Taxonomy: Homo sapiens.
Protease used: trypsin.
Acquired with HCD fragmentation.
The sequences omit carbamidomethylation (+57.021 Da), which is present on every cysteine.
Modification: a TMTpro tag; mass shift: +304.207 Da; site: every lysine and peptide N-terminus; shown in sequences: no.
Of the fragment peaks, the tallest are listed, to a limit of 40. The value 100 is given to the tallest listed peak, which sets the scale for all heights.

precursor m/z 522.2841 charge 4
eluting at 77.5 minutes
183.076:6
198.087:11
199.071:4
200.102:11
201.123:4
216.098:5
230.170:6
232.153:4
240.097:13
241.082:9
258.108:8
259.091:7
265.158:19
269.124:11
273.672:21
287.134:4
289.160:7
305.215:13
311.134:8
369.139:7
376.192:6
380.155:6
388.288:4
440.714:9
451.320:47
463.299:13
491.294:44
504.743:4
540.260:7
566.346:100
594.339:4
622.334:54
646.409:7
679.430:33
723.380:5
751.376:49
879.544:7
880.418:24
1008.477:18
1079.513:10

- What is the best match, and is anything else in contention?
  WMEEQAQSLIDK [near certain]

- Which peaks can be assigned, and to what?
  198.087: int(QS-18) | 200.102: int(QA) | 201.123: int(SL) | 216.098: int(QS) | 240.097: int(EQ-18) | 241.082: int(EE-18) | 258.108: int(EQ) | 259.091: int(EE) | 269.124: int(AQS-18) | 287.134: int(AQS) | 305.215: intact tag | 451.320: y1 | 463.299: a1 | 491.294: b1 | 566.346: y2 | 594.339: a2 | 622.334: b2 | 679.430: y3 | 723.380: a3 | 751.376: b3 | 879.544: y5 | 880.418: b4 | 1008.477: b5 | 1079.513: b6

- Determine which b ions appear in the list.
  b1, b2, b3, b4, b5 and b6.

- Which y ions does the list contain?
  y1, y2, y3 and y5.